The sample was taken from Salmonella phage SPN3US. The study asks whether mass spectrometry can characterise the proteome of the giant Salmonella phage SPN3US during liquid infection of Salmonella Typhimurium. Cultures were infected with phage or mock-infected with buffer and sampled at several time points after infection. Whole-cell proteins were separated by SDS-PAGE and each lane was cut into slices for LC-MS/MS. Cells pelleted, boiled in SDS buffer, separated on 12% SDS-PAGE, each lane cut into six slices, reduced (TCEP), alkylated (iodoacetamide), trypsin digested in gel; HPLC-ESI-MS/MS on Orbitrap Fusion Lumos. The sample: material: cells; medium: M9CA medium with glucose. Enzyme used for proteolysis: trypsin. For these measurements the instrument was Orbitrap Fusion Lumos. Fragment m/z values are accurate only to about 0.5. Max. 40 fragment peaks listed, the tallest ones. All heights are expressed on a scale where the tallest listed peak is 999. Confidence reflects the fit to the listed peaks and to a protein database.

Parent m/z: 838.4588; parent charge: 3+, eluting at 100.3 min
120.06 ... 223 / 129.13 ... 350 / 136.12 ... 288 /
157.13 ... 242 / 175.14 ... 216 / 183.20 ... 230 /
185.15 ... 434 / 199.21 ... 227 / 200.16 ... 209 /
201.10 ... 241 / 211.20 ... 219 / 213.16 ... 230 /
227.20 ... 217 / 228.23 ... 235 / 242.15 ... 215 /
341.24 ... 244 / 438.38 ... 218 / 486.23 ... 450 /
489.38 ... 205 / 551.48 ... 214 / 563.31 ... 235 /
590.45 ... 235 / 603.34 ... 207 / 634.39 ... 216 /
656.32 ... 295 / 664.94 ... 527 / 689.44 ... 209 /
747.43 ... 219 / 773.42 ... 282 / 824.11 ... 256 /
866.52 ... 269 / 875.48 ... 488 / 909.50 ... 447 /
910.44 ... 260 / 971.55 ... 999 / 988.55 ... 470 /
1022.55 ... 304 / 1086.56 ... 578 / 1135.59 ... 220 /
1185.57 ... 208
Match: KAEAYALQLLNLVDPTGINAEAAK (prob. 99%)
Formula: C112H185N29O36 | Calculated mass: 2512.3537 Da | Error: +0.3 ppm | Protein match: Putative virion structural protein 22 (SPN3US_0218, G5DEW1) | Location: 10-33 | Order taken from the database: K1-Y5, N11-L12, P15-T16, G17-I18, A20-K24
What each peak is: {"129.13": "y1-H2O", "136.12": "immonium Y", "183.20": "b2-NH3", "201.10": "y2-NH3 or b4++", "438.38": "b8++", "486.23": "y10++", "489.38": "y5", "551.48": "b10++", "563.31": "b5", "603.34": "y6", "634.39": "b6", "664.94": "b12++", "747.43": "b7", "773.42": "y8", "875.48": "b8", "971.55": "y10", "988.55": "b9", "1086.56": "y11", "1185.57": "y12"}